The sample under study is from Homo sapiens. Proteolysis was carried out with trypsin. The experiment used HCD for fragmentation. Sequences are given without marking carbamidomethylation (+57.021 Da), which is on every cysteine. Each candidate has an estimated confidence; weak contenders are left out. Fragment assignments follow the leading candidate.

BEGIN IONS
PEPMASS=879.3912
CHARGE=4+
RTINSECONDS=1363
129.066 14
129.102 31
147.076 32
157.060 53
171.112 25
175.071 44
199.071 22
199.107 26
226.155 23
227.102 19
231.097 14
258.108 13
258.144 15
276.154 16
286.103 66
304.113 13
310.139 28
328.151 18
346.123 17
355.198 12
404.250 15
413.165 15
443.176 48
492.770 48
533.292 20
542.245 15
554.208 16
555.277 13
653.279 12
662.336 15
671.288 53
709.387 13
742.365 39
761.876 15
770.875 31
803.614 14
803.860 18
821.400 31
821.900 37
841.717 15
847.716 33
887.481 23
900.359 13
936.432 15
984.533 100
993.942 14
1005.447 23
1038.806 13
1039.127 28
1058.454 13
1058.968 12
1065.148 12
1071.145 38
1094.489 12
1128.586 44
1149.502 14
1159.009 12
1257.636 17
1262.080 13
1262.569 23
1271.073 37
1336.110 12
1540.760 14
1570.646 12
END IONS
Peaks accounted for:
* 984.533 = y8
* 286.103 = b3-H2O
* 157.060 = b2-H2O
* 671.288 = internal-PTEDVE
* 492.770 = y8(2+)
* 443.176 = internal-PTED
* 1128.586 = y10
* 175.071 = b2
* 742.365 = y13(2+)
* 1071.145 = y29(3+)
* 1271.073 = y23(2+)
* 821.900 = y15(2+) iso1
* 847.716 = y23(3+)
* 147.076 = a2
* 129.102 = y1-H2O
* 821.400 = y15(2+)
* 770.875 = y14(2+)
* 310.139 = internal-EPT-H2O
* 199.107 = internal-PT
* 171.112 = internal-PT-CO
* 226.155 = internal-PK
* 887.481 = y7
* 1262.569 = y23-NH3(2+)
* 533.292 = y4
* 227.102 = internal-EP
* 328.151 = internal-EPT
* 803.860 = y29(4+) iso1
* 346.123 = internal-TED
* 1257.636 = y11
* 276.154 = y2
* 413.165 = internal-GPEE
* 404.250 = y3
* 258.144 = y2-H2O
* 662.336 = y5
* 936.432 = y17(2+)
* 761.876 = y14-H2O(2+)
* 542.245 = internal-PTEDV
* 231.097 = internal-TE
* 993.942 = y18(2+)
* 1149.502 = y21-H2O(2+)
* 803.614 = y29(4+)
* 304.113 = b3
* 1058.454 = y19(2+)
* 709.387 = internal-PPKEEK
* 1262.080 = y23-H2O(2+)
* 555.277 = internal-PKEAE
* 355.198 = internal-EPK
Peptide call: SSEPTEDVEPKEAEDDDTGPEEGSPPKEEKEK
Chance of being right: 99%
Runners-up: none found
Modified residues: none
Formula: C144H224N36O66
Error: +2.2 ppm
Bonds covered: 17 of 31
Protein: Trans-Golgi network integral membrane protein 2 (TGOLN2, O43493)
Order taken from the database: P4-E9, P10-A13, P20-E21, G23-S24, P26-K27, E31-K32